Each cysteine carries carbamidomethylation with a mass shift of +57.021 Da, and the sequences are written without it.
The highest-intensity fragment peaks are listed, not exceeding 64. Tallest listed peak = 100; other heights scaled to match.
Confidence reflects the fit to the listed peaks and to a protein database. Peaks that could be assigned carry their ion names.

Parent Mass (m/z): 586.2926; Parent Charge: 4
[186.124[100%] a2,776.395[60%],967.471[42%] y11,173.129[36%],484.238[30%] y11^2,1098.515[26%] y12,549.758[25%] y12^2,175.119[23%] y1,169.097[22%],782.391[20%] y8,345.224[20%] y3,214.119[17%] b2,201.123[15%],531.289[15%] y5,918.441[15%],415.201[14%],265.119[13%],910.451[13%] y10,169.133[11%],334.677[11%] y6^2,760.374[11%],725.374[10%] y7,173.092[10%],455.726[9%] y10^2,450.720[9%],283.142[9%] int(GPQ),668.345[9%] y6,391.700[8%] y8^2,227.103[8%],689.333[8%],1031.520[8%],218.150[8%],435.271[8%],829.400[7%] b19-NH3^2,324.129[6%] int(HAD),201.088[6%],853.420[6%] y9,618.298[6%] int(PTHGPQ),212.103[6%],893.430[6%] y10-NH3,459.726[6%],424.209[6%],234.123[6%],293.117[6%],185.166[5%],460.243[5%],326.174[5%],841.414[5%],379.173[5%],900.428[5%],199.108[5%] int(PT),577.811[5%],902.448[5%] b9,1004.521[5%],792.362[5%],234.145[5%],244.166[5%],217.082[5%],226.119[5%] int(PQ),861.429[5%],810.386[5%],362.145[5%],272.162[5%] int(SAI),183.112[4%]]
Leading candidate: NVPTHGPQAASAIMGGAGGHADVAR
ID confidence: 99%
Not ruled out: none in contention
Modified residues: none
Monoisotopic mass: 2341.1346 Da
Error: +2.9 ppm
Backbone bonds with an ion: 12 of 24
Residues the ladder does not order: N1-V2, P3-A9, A10-I13, A21-D22, V23-A24

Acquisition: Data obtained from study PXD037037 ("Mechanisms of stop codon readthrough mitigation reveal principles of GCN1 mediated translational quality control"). Species in the dataset: Caenorhabditis elegans and Homo sapiens. The sample was digested using trypsin. For these measurements the instrument was Q Exactive HF and fragmentation was done by HCD.